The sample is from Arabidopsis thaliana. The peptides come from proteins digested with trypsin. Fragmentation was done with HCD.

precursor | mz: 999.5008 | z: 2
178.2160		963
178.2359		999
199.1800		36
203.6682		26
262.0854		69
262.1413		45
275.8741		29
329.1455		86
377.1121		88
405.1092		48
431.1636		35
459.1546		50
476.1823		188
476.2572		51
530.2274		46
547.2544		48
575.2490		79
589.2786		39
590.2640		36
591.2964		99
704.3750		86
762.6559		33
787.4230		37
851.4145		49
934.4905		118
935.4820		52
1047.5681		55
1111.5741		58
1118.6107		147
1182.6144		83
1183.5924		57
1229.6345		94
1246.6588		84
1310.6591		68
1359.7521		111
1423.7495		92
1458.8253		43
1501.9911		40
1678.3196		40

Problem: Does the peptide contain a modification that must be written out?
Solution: Yes, the peptide is modified: oxidation on M4 and oxidation on M11.

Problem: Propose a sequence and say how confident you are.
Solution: VDNM(+15.99)VIQAIFM(+15.99)LDTLDK
Posterior probability: 99%

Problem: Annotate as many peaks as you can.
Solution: 262.1413 [y2]; 329.1455 [b3]; 377.1121 [internal DNM(+15.99)]; 459.1546 [b4-NH3]; 476.1823 [b4]; 547.2544 [a5]; 575.2490 [b5]; 591.2964 [y5]; 704.3750 [y6]; 787.4230 [y7-CH4SO]; 851.4145 [y7]; 934.4905 [y8-CH4SO]; 1047.5681 [y9-CH4SO]; 1111.5741 [y9]; 1118.6107 [y10-CH4SO]; 1182.6144 [y10]; 1246.6588 [y11-CH4SO]; 1310.6591 [y11]; 1359.7521 [y12-CH4SO]; 1423.7495 [y12]; 1458.8253 [y13-CH4SO]

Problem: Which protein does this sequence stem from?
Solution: Nucleolar protein 56 (AT9943_LOCUS4049, A0A7G2E185), residues 1255 to 1271 (other genes whose proteins hold it: 4).

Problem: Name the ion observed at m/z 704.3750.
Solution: The peak at m/z 704.3750 is y6: the last 6 residues (LDTLDK), charge 1+.